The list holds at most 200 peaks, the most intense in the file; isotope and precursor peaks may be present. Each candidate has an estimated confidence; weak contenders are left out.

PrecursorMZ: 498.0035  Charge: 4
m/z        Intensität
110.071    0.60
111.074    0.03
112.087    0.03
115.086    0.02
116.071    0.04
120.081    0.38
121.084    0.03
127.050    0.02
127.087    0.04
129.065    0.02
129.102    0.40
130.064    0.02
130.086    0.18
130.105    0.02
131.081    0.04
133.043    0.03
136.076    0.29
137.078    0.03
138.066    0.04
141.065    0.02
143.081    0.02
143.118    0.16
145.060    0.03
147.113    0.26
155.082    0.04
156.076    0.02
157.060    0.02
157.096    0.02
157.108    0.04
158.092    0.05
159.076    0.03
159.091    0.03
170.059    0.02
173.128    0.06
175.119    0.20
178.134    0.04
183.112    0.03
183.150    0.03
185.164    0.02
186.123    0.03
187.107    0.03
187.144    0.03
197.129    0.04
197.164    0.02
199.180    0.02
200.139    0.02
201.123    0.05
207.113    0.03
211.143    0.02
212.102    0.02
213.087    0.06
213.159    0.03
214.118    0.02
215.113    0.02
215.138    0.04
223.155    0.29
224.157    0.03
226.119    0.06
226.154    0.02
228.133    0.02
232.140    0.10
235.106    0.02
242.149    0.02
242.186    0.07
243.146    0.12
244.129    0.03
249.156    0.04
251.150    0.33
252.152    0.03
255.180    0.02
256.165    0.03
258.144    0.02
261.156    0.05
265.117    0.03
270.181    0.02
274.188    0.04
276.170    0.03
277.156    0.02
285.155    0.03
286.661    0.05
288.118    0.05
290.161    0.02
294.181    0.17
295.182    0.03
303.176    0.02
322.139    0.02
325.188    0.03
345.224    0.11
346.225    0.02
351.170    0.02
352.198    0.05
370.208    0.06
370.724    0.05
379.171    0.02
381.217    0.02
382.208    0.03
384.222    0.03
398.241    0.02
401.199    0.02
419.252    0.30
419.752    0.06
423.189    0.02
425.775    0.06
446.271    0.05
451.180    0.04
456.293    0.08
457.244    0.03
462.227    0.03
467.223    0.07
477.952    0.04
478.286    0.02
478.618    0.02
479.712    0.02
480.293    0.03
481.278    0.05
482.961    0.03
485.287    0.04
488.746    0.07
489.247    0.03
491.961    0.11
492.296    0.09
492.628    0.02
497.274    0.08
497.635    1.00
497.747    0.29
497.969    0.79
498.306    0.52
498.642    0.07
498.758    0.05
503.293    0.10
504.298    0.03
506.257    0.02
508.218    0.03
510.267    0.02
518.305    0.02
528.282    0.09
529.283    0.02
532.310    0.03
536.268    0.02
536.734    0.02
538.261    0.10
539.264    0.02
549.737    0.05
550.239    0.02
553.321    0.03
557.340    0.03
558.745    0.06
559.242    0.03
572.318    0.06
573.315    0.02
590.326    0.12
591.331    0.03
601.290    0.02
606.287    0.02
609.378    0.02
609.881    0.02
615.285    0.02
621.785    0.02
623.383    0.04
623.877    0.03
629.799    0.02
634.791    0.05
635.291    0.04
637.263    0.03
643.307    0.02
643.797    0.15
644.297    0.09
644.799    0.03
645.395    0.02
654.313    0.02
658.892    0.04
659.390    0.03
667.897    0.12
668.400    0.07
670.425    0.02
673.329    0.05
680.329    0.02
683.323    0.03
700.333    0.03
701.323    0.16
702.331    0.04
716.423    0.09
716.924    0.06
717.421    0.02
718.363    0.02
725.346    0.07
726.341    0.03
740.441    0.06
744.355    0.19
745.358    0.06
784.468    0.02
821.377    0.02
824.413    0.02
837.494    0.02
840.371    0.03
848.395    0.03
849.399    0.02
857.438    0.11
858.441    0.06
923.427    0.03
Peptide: GPSHSGNPSHGTLGLSGTLGR (0.99)
PTMs: none | Monoisotopic mass: 1987.9824 Da | Error: +1.3 ppm | Cleavages seen: 14 of 20 | Protein: Proline and serine-rich protein 1 (PROSER1, Q86XN7) | Position in protein: 621-641 | Protein's organism: Homo sapiens | Precursor neutral mass: 1987.985 Da | Order taken from the database: G1-P2, S3-H4, S5-N7, P8-H10
Peak assignments:
m/z 110.071: immonium H
m/z 111.074: immonium H 13C
m/z 112.087: immonium R-NH3
m/z 127.087: a2
m/z 155.082: b2
m/z 157.108: y1-H2O
m/z 158.092: y1-NH3
m/z 175.119: y1
m/z 214.118: a3
m/z 215.113: y2-NH3
m/z 232.140: y2
m/z 243.146: y5-H2O²⁺
m/z 258.144: internal GLS
m/z 286.661: y6-H2O²⁺
m/z 345.224: y3
m/z 346.225: y3 13C
m/z 379.171: b4
m/z 446.271: y4
m/z 479.712: b10²⁺
m/z 485.287: y5-H2O
m/z 503.293: y5
m/z 504.298: y5 13C
m/z 508.218: b11²⁺
m/z 549.737: b12-H2O²⁺
m/z 550.239: b12-H2O²⁺ 13C
m/z 558.745: b12²⁺
m/z 559.242: b12²⁺ 13C
m/z 572.318: y6-H2O
m/z 590.326: y6
m/z 591.331: y6 13C
m/z 606.287: b13-H2O²⁺
m/z 615.285: b13²⁺
m/z 634.791: b14-H2O²⁺
m/z 635.291: b14-H2O²⁺ 13C
m/z 637.263: b7
m/z 643.797: b14²⁺
m/z 644.297: b14²⁺ 13C
m/z 644.799: b14²⁺ 13C2
m/z 700.333: b15²⁺
Likely co-fragmented peptide: RPSRPINITPLAR (3+, m/z 497.64): y4 456.293, y5 557.340, y6 670.425, y7 784.468

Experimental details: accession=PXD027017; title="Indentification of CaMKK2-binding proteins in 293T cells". The sample material stems from Homo sapiens. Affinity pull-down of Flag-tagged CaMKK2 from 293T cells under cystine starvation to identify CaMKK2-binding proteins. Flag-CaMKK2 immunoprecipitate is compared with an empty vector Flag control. Experimental condition: strain: HEK293T; material: cells; genotype: Flag empty vector; treatment: pull-down control (Flag empty vector); extract: anti-Flag immunoprecipitate. For digestion, trypsin was used. Peptides were fragmented with HCD and the spectra were recorded on Q Exactive.